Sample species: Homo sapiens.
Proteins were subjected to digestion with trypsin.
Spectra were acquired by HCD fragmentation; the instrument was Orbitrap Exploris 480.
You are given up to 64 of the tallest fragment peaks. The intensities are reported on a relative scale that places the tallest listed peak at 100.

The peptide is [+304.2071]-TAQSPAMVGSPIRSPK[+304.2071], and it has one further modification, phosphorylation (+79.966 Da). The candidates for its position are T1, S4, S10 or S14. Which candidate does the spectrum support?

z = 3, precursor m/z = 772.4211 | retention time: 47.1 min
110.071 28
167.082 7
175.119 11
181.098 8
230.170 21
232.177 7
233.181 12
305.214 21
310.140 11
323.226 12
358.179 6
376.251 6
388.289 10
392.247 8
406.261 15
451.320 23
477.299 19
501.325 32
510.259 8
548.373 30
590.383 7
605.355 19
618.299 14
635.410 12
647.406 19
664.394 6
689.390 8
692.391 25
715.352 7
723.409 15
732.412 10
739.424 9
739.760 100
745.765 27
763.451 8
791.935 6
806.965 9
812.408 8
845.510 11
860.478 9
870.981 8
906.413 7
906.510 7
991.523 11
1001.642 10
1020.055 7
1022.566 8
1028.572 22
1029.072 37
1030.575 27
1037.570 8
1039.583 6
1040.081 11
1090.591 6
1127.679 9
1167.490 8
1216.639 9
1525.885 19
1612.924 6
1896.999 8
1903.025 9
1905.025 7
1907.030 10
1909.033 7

ion(s): y6 2+ at 501.325, y3 at 635.410 and y6 at 1001.642 | fits: S10 | does not fit: S14. S10, not S4, is consistent with b4 at 692.391, b6 at 860.478 and b7 at 991.523. S10, not T1, is consistent with b2 at 477.299, b3 at 605.355 and b4 at 692.391. The answer is S10, corresponding to [+304.2071]-TAQSPAMVGS[+79.9663]PIRSPK[+304.2071].

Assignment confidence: 99%
Peaks accounted for: precursor-H3PO4 3+ (739.760); y6 2+ (501.325); y2 (548.373); b4 (692.391); y1 (451.320); tag ion (305.214); b2 (477.299); b3 (605.355); y12-H3PO4 (1525.885); b1 (406.261); y3 (635.410); b7 (991.523); y6 (1001.642); y13-H3PO4 2+ (806.965); b10-H3PO4 (1216.639); b6 (860.478); y8-H3PO4 (1127.679); y12-H3PO4 2+ (763.451); y15-H3PO4 2+ (906.510); b8 (1090.591); y13-H3PO4 (1612.924); a4 (664.394); b13-H3PO4 2+ (791.935)